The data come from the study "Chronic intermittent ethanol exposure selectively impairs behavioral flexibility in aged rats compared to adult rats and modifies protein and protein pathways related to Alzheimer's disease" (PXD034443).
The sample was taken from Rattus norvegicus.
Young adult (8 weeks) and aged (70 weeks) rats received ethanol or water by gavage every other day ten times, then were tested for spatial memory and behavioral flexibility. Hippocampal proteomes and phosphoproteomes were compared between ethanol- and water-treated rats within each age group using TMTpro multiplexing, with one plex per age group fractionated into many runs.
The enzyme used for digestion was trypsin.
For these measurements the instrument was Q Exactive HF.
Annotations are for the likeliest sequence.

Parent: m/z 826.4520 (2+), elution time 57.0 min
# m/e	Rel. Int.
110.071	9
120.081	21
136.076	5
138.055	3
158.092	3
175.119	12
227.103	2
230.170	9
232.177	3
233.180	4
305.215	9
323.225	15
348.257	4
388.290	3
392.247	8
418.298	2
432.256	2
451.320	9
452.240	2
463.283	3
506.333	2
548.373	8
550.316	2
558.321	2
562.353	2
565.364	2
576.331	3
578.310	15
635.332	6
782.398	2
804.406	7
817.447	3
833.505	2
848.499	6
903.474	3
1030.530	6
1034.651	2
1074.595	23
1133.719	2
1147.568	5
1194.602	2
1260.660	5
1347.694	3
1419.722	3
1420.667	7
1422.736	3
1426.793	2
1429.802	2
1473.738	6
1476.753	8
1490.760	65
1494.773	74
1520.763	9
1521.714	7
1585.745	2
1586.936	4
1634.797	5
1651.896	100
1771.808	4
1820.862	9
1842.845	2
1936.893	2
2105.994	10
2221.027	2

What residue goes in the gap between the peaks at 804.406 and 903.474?
The gap comes to 99.068. The residue that fits is valine (V), residue mass 99.068.

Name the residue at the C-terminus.
Arginine [R].

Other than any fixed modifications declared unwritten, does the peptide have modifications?
Yes. On the peptide: a TMTpro tag on the N-terminus.

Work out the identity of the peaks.
175.119 is y_1 +R | 848.499 is y_7 | 1074.595 is y_9 +PE | 1260.660 is y_11 +GE | 392.247 is b_1 +(+304.21)-S | 578.310 is b_3 +GE | 804.406 is b_5 +PE | 903.474 is b_6 +V | 1194.602 is b_8 +QY | 158.092 is y_1-NH3 | 550.316 is a_3 | 817.447 is prec-H2O++ | 1651.896 is prec | 136.076 is Y immonium | 305.215 is intact tag

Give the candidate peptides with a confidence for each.
#1 (+304.21)-SGEPEVQYVALR [0.99]

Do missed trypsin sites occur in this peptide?
No missed sites.

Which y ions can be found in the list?
y1, y7, y9 and y11.